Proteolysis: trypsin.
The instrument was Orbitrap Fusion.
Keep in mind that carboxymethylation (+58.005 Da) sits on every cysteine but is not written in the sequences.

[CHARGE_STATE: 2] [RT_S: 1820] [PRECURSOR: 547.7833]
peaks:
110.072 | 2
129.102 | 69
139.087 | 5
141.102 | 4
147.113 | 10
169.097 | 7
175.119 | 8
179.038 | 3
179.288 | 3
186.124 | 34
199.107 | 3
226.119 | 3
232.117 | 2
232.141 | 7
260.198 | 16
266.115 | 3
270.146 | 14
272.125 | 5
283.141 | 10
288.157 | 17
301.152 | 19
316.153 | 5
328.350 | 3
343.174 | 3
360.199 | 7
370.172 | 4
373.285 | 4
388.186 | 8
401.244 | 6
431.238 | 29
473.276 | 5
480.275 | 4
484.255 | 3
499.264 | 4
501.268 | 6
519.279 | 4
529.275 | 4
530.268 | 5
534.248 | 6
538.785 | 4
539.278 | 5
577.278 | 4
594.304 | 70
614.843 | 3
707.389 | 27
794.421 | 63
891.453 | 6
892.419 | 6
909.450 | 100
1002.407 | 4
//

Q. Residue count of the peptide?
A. Number of residues: 10.

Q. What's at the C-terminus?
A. Arginine (R).

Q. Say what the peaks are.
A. {"175.119": "y1 +R", "232.141": "y2 +G", "360.199": "y3 +Q", "431.238": "y4 +A", "594.304": "y5 +Y", "707.389": "y6 +L", "794.421": "y7 +S", "909.450": "y8 +D", "519.279": "y9++ +K", "186.124": "b2 +GK", "301.152": "b3 +D", "388.186": "b4 +S", "501.268": "b5 +L", "343.174": "y3-NH3", "577.278": "y5-NH3", "892.419": "y8-NH3", "169.097": "b2-NH3", "283.141": "b3-H2O", "370.172": "b4-H2O", "473.276": "a5", "538.785": "p-H2O++", "539.278": "p-NH3++", "316.153": "int. DSL"}

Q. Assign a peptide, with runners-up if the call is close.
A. GKDSLYAQGR 99%